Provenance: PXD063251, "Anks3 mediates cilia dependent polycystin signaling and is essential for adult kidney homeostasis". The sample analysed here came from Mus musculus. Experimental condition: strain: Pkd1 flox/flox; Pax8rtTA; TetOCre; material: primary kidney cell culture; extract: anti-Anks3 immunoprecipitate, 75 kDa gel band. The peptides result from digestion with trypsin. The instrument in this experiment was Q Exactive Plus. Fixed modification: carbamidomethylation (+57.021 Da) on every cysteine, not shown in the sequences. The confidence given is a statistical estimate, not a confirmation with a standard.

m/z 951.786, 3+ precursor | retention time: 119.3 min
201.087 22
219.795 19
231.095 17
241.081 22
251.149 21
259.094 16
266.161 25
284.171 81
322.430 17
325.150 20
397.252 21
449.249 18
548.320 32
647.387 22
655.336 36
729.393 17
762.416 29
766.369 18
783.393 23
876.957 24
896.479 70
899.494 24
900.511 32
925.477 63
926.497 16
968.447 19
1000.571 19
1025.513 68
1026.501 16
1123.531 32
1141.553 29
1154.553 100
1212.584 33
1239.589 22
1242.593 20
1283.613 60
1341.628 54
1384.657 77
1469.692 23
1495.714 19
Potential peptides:
#1 VPTHIVDYSEAEQTEEELQEEIHK [99%]
Mods: none
Calculated monoisotopic mass: 2852.3352 Da
Explained intensity: 80%
Bonds covered: 16 of 23
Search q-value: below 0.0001
Organism: Mus musculus
Measured neutral mass: 2852.336 Da
Stretches of unproven order: V1-I5, S9-E10, H23-K24
Annotation:
201.087 22 int(EA)
219.795 19 none
231.095 17 int(TE)
241.081 22 int(EE-H2O)
251.149 21 int(HI)
259.094 16 int(EE)
266.161 25 y2-H2O
284.171 81 y2
322.430 17 none
325.150 20 none
397.252 21 y3
449.249 18 int(PTHI)
548.320 32 b5
647.387 22 b6
655.336 36 y5
729.393 17 none
762.416 29 b7
766.369 18 y6-NH3
783.393 23 y6
876.957 24 none
896.479 70 y7
899.494 24 none
900.511 32 none
925.477 63 b8
926.497 16 none
968.447 19 none
1000.571 19 none
1025.513 68 y8
1026.501 16 none
1123.531 32 b10-H2O
1141.553 29 b10
1154.553 100 y9
1212.584 33 b11
1239.589 22 none
1242.593 20 none
1283.613 60 y10
1341.628 54 b12
1384.657 77 y11
1469.692 23 b13
1495.714 19 y12-NH3